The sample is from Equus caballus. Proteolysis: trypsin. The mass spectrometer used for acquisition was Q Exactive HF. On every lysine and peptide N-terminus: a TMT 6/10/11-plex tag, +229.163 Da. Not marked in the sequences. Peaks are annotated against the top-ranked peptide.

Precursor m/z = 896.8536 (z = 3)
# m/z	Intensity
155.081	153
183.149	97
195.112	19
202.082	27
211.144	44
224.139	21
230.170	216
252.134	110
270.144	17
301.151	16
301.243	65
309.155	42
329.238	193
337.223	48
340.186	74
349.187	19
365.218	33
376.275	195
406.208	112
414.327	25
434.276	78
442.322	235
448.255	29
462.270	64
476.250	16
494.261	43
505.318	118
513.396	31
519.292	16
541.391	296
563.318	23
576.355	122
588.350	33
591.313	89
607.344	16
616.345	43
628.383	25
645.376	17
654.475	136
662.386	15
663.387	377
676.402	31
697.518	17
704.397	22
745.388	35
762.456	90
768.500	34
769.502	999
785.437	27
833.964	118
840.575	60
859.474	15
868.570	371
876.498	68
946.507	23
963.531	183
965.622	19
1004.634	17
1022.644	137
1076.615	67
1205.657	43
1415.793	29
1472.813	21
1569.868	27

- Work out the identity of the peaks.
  {"internal PG": 155.081, "internal PI-CO": 183.149, "internal PP": 195.112, "internal SN": 202.082, "internal PI": 211.144, "whole tag": 230.170, "internal PGP": 252.134, "internal SNV": 301.151, "a1": 301.243, "internal GPPG": 309.155, "b1": 329.238, "internal PIE": 340.186, "internal PGPP": 349.187, "internal PGPI": 365.218, "y1": 376.275, "internal PGPPG": 406.208, "a2": 414.327, "b2": 442.322, "internal PPGPI": 462.270, "internal PGPIE": 494.261, "y2": 505.318, "a3": 513.396, "b3": 541.391, "y3": 576.355, "internal PPGPIE": 591.313, "internal PGPIEI": 607.344, "y4-H2O": 645.376, "b4": 654.475, "y4": 663.387, "y5": 762.456, "b5": 769.502, "y13^2": 785.437, "y14^2": 833.964, "a6": 840.575, "y6-NH3": 859.474, "b6": 868.570, "y6": 876.498, "y7-NH3": 946.507, "y7": 963.531, "b7": 965.622, "b8-H2O": 1004.634, "b8": 1022.644, "y8": 1076.615, "y9": 1205.657, "y11": 1415.793, "y12": 1472.813, "y13": 1569.868}

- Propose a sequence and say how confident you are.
  #1 VIVLDVPGPPGPIEISNVSAEK [very strong]

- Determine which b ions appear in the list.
  b1, b2, b3, b4, b5, b6, b7 and b8.